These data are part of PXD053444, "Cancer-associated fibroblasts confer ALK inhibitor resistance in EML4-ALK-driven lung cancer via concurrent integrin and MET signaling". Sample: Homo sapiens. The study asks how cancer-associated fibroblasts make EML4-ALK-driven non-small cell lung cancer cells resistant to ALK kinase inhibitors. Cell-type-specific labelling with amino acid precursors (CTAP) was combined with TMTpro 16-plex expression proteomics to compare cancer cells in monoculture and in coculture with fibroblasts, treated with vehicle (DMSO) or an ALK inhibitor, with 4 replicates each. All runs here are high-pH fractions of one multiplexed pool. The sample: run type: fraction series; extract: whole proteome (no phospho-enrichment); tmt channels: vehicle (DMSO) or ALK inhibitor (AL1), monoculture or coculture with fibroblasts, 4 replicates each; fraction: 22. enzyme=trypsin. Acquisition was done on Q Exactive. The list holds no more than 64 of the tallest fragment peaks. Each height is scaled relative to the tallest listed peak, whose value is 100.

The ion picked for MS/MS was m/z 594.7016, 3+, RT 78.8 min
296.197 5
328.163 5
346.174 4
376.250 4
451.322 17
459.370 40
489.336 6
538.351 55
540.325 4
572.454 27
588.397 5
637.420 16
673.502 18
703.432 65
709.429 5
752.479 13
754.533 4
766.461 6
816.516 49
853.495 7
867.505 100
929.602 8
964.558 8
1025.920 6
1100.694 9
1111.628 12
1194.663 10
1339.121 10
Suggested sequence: [TMTpro]-ALVDILSEVSK[TMTpro] (prob. 99%)
Elemental formula: C68[13C]14H142N14[15N]4O24
Mass error: +1.9 ppm
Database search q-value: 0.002
Fragment annotation:
376.25: b1
451.32: y1
489.34: b2
538.35: y2
588.40: b3
637.42: y3
703.43: b4
766.46: y4
816.52: b5
853.50: y5
929.60: b6